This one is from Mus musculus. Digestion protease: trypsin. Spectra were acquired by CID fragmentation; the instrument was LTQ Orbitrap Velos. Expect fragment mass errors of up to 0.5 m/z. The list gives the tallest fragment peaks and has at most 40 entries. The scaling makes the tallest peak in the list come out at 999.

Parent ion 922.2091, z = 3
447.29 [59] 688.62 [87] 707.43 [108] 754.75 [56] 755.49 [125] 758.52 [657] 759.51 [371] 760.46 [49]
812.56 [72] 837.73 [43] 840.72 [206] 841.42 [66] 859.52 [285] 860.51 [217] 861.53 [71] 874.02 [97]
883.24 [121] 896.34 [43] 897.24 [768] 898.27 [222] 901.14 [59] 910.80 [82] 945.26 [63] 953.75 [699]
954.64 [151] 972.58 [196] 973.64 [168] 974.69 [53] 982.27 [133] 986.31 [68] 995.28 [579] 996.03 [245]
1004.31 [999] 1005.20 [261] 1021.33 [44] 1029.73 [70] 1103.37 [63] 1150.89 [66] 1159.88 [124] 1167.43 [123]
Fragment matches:
- 447.29: y2
- 758.52: y5
- 859.52: y6
- 972.58: y7
- 1029.73: y17 2+
- 707.43: b5
- 840.72: b14 2+
- 897.24: b15 2+
- 953.75: b16 2+
- 1004.31: b17 2+
- 1103.37: b19 2+
- 1159.88: b20 2+
- 841.42: y6-H2O
- 688.62: b11-H2O 2+
- 995.28: b17-H2O 2+
- 759.51: y5 isotope
Leading candidate: (+229.16)-GIAVHPELFSIDNGLLTPTLK(+229.16)A
Assignment confidence: 0.90
Mods: a TMT 6/10/11-plex tag on the N-terminus and a TMT 6/10/11-plex tag on K21
Source protein: Long-chain-fatty-acid--CoA ligase 1 (Acsl1, P41216)
Position in protein: 656-677
Taxon: Mus musculus
Precursor neutral mass: 2763.605 Da
Specificity: one end was not made by the enzyme
Order taken from the database: G1-H5, P6-G14, P18-T19, K21-A22